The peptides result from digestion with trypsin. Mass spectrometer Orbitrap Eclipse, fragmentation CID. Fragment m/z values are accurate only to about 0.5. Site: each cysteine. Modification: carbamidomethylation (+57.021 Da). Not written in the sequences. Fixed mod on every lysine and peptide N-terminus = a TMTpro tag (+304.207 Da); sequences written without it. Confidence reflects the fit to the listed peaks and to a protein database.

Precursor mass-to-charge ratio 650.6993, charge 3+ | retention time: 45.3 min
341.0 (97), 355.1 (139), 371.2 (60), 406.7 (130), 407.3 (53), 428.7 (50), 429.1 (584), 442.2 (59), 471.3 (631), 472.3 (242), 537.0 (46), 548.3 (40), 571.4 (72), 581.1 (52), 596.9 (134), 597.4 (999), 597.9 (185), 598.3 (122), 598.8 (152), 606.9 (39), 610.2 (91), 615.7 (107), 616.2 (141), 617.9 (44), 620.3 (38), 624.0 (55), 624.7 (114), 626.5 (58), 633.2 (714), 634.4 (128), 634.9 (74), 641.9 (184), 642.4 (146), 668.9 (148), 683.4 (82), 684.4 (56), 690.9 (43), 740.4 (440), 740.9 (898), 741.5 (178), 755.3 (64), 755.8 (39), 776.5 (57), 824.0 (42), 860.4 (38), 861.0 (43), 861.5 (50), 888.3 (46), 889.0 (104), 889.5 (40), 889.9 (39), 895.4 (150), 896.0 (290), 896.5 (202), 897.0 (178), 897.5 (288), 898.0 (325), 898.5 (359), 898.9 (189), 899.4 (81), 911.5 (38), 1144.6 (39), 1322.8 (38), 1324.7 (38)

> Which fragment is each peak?
y5: 471.3
y7 +PD: 683.4
b1 +H: 442.2
b2 +E: 571.4
b5^2+ +VAA: 406.7
b6 +V: 911.5
b11^2+: 740.4
a3: 642.4
y5 M+1: 472.3

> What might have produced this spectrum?
HEVAAVVTRPDAPAGR [very high, 99%]

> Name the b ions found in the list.
b1, b2, b5, b6 and b11.

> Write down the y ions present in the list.
y5 and y7.

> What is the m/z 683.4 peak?
The identity of the m/z 683.4 peak is y7: the last 7 residues (PDAPAGR), charge 1+.